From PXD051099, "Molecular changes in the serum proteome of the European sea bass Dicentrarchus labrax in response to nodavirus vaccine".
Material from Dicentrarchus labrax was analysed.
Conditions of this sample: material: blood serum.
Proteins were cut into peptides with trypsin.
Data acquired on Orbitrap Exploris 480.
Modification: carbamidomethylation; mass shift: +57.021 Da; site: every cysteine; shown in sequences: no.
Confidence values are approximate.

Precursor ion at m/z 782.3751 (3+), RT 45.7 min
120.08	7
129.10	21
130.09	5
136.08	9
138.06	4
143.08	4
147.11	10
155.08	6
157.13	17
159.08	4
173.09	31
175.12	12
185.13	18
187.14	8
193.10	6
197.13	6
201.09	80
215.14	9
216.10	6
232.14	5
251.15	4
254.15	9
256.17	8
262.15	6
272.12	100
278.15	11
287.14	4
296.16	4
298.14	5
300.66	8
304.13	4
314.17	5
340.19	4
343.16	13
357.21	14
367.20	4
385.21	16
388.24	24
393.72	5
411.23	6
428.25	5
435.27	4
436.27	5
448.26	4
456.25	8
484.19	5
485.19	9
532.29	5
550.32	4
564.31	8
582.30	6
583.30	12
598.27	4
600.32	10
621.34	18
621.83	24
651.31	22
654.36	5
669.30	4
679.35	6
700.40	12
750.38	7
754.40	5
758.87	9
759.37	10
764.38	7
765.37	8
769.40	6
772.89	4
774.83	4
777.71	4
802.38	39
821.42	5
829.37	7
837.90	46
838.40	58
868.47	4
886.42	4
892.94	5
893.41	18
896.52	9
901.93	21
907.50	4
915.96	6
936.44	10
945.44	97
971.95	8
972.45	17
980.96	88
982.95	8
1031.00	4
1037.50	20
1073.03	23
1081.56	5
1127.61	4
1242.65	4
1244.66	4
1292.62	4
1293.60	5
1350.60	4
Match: AEALASQASCDNEIVSVPDRGR - 99%
Mods: only the fixed ones
Mass error: -1.8 ppm
Intensity explained: 71%
Backbone bonds with an ion: 14 of 21
Neutral mass: 2344.103 Da
Order not shown by the fragments: A1-E2, S9-D11, E13-V15, S16-V17, P18-D19
Marked peaks:
157.13 → int(AL-CO)
159.08 → int(AS)
173.09 → a2+
175.12 → y1+
185.13 → int(AL)
197.13 → int(VP)
201.09 → b2+
216.10 → int(SQ)
232.14 → y2+
256.17 → int(ALA)
272.12 → b3+
287.14 → int(ASQ)
296.16 → int(EAL-H2O)
300.66 → y5++
314.17 → int(EAL)
357.21 → a4+
367.20 → b4-H2O+
385.21 → b4+
388.24 → y3+
393.72 → y7++
428.25 → a5+
456.25 → b5+
564.31 → y10++
583.30 → y5-NH3+
600.32 → y5+
621.34 → y11++
621.83 → y11++ M+1
769.40 → y7-NH3+
802.38 → y14++
837.90 → y15++
838.40 → y15++ M+1
868.47 → y8-NH3+
893.41 → y16-NH3++
901.93 → y16++
936.44 → y17-H2O++
945.44 → y17++
971.95 → y18-H2O++
972.45 → y18-NH3++
980.96 → y18++
1037.50 → y19++
1073.03 → y20++
1127.61 → y10+